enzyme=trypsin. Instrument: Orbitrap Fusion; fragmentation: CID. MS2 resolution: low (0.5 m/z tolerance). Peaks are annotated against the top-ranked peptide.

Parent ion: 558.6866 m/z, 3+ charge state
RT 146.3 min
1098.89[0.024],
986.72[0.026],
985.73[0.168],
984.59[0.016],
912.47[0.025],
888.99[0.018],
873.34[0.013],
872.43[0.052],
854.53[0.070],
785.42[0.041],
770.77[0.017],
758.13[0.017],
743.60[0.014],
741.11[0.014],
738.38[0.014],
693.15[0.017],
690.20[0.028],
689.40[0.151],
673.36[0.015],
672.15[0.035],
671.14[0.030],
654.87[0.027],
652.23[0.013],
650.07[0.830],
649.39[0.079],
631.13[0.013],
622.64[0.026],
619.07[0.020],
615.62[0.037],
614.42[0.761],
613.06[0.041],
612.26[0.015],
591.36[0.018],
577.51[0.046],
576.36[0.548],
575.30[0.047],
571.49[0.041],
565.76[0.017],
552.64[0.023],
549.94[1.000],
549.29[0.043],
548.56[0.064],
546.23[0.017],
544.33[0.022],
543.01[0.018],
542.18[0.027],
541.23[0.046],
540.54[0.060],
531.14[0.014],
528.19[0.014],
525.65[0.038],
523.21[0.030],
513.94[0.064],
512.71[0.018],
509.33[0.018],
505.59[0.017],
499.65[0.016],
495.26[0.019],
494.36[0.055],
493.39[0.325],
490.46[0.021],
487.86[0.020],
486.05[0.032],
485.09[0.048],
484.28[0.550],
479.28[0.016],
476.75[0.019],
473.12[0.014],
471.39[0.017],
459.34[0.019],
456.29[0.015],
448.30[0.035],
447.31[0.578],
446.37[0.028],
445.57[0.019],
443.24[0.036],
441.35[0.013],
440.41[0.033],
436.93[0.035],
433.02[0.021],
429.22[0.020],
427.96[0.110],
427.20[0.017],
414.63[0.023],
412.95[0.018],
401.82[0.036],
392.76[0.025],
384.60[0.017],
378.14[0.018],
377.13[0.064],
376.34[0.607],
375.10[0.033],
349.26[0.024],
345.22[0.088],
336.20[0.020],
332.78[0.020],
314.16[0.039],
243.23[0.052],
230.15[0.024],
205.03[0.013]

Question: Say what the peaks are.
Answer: 376.34 y1, 447.31 y2, 576.36 y3, 689.40 y4, 345.22 y4 2+, 401.82 y5 2+, 571.49 b3, 985.73 b7, 493.39 b7 2+, 1098.89 b8, 549.94 b8 2+, 614.42 b9 2+, 650.07 b10 2+, 427.96 b6-H2O 2+, 484.28 b7-H2O 2+, 448.30 y2 M+1, 577.51 y3 M+1, 690.20 y4 M+1, 986.72 b7 M+1

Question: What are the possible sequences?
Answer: [TMT6plex]-LEVTLSLLEAK[TMT6plex]
Reliability: very high, 99%